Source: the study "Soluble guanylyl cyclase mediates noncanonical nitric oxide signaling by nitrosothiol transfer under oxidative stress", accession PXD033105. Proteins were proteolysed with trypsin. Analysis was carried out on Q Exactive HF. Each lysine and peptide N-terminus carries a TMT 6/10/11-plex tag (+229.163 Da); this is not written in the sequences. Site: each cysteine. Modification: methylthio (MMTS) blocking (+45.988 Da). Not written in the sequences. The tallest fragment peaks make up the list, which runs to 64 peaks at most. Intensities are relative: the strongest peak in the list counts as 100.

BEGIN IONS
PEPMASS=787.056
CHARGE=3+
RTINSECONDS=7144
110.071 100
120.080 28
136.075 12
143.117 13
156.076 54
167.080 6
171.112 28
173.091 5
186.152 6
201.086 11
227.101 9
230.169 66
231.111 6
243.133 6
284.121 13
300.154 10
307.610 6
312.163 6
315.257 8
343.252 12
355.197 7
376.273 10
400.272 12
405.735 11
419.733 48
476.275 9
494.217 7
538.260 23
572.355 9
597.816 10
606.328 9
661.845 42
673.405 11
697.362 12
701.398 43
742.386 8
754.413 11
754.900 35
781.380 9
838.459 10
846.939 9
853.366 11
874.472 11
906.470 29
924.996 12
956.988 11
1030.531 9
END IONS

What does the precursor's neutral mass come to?
2358.146 Da, where the mass equals 3 times (m/z − 1.00728).

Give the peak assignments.
156.076,y1
312.163,y3
538.260,y5
853.366,y8
343.252,b1
572.355,b3
701.398,b4
838.459,b5
419.733,b5++
476.275,b6++
597.816,b8++
661.845,b9++
697.362,b10++
846.939,b13++
315.257,a1
673.405,a4
781.380,p-NH3+++
143.117,internal LG-CO
171.112,internal LG
227.101,internal EP
243.133,internal LE
284.121,internal PEG
300.154,internal LGE
110.071,imm H
230.169,cleaved tag

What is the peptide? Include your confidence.
LTQEHLENQALGEEPEGVH
Chance of being right: 0.99